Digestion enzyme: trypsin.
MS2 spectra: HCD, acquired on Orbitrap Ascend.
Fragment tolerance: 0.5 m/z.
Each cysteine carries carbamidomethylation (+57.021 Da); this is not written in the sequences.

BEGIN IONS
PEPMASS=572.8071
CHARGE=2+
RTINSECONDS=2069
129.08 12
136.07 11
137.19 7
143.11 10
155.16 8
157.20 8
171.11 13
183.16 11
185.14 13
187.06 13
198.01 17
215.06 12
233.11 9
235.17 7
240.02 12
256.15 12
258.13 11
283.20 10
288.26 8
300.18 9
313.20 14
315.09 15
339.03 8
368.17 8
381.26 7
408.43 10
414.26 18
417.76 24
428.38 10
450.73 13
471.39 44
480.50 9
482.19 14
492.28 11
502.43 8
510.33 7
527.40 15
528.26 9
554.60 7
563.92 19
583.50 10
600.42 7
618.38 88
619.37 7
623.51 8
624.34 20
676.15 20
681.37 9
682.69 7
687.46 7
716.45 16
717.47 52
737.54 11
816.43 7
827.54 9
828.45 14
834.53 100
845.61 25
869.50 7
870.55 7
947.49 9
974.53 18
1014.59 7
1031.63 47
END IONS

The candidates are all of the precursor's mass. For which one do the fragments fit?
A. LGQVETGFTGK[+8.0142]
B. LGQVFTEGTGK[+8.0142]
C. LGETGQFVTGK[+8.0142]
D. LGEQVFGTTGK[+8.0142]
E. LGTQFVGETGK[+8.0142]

The answer is D, LGEQVFGTTGK[+8.0142].

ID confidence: 99%
Assigned peaks:
143.11,a2
155.16,y1
171.11,b2
300.18,b3
313.20,y3
414.26,y4
428.38,b4
471.39,y5
510.33,b5-NH3
527.40,b5
563.92,precursor-H2O++
600.42,y6-H2O
618.38,y6
619.37,y6 iso1
717.47,y7
827.54,y8-H2O
828.45,y8-NH3
845.61,y8
974.53,y9
1014.59,y10-NH3
1031.63,y10